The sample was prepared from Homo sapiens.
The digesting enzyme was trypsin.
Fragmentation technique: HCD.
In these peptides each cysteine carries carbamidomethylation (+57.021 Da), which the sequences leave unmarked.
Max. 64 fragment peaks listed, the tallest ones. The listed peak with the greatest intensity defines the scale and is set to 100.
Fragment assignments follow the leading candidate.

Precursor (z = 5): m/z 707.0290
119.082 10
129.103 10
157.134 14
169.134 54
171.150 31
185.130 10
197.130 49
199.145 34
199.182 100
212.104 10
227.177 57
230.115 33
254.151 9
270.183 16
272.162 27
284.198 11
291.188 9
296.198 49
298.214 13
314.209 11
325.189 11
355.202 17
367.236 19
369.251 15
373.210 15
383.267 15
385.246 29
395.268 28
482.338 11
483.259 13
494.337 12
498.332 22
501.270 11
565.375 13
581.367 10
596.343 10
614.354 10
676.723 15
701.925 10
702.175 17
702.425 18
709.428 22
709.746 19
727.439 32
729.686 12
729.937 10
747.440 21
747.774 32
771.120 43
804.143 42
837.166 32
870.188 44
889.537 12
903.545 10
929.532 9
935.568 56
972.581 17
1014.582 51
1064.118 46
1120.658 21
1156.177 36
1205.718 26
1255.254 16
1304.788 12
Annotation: 129.10 = y1-H2O, 157.13 = internal-AI-CO, 169.13 = internal-PV-CO, 171.15 = internal-VV-CO, 185.13 = internal-AI, 197.13 = internal-PV, 199.15 = internal-VV, 199.18 = a2, 212.10 = internal-TQ-H2O, 227.18 = b2, 230.12 = internal-TQ, 254.15 = internal-LSA-H2O, 270.18 = internal-VVA, 272.16 = internal-LSA, 284.20 = internal-VAI, 296.20 = b3-H2O, 298.21 = internal-VVV, 314.21 = b3, 325.19 = internal-QPV, 367.24 = b4-H2O, 369.25 = internal-VVVA, 373.21 = internal-SAIT, 383.27 = internal-VVAI, 385.25 = b4, 395.27 = internal-PVVV, 494.34 = internal-PVVVV, 498.33 = b5, 565.38 = internal-PVVVVA, 581.37 = b6-H2O, 676.72 = y18 3+, 709.43 = b7-H2O, 709.75 = y19 3+, 727.44 = b7, 747.44 = y20 3+, 747.77 = y20 3+ 13C, 771.12 = y21 3+, 804.14 = y22 3+, 837.17 = y23 3+, 870.19 = y24 3+, 889.54 = y8, 929.53 = y16 2+, 935.57 = y26 3+, 1014.58 = y18 2+, 1064.12 = y19 2+, 1120.66 = y20 2+, 1156.18 = y21 2+, 1205.72 = y22 2+, 1255.25 = y23 2+, 1304.79 = y24 2+
Likeliest peptide: ILSAITQPVVVVAIVGLYRTGKSYLMNKLAGKK (probable)
Modifications: none; Monoisotopic mass: 3530.0786 Da; Explained intensity: 88%; Bond coverage: 14 of 32; Protein: Guanylate-binding protein 2 (GBP2, P32456); Taxon: Homo sapiens